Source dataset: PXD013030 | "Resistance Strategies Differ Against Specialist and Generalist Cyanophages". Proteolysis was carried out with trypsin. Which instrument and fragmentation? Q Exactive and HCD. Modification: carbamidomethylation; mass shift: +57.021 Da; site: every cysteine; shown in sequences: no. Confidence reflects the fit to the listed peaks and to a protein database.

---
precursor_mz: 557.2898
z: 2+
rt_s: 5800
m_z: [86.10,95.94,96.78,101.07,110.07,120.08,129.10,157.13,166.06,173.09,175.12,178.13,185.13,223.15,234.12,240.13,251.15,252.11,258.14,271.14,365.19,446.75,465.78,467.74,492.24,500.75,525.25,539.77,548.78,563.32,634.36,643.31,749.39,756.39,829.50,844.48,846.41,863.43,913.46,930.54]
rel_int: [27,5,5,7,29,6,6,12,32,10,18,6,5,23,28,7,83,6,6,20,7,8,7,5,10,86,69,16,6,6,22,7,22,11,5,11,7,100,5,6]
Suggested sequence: LHNDALQFR - 99%
Modified residues: none
Monoisotopic mass: 1112.5727 Da
Marked peaks: y7 at 863.43 | y8 2+ at 500.75 | b2 at 251.15 | immonium H at 110.07 | immonium L/I at 86.10 | a2 at 223.15 | y6 at 749.39 | y5 at 634.36 | y1 at 175.12 | int(AL-CO) at 157.13 | y8-NH3 2+ at 492.24 | y7-NH3 at 846.41 | immonium Q at 101.07 | b3 at 365.19 | immonium F at 120.08 | y4 at 563.32 | parent-NH3 2+ at 548.78 | int(AL) at 185.13